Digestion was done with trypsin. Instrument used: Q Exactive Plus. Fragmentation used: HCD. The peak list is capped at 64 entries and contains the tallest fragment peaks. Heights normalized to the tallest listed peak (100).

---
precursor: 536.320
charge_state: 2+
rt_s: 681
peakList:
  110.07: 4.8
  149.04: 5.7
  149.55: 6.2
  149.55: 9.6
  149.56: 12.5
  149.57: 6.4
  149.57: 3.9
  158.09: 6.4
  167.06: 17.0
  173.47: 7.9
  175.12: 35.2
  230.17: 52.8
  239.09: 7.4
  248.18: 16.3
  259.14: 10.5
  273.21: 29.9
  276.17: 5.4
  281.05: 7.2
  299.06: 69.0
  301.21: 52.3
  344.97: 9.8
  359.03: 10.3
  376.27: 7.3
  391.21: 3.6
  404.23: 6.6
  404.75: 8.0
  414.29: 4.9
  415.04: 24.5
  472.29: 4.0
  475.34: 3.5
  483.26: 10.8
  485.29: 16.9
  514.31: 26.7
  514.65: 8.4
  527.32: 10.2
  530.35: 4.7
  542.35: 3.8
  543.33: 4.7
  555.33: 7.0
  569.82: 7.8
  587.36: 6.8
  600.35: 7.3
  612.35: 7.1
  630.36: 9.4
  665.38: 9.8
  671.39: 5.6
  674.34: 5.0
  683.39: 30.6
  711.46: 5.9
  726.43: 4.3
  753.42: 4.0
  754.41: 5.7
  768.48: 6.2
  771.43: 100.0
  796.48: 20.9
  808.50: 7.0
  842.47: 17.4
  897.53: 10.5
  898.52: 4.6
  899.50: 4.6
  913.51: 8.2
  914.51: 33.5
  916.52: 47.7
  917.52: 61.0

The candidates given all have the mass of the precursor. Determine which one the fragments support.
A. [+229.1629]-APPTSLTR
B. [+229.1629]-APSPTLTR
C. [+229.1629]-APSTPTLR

[+229.1629]-APSPTLTR, listed as B.

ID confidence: 95%
Fragment ions:
158.09 → y1-NH3
175.12 → y1
230.17 → cleaved tag
259.14 → y2-NH3
273.21 → a1
276.17 → y2
301.21 → b1
472.29 → y4-H2O
485.29 → b3
587.36 → y5
665.38 → b5-H2O
683.39 → b5
753.42 → y7-H2O
754.41 → y7-NH3
768.48 → a6
771.43 → y7
796.48 → b6
897.53 → b7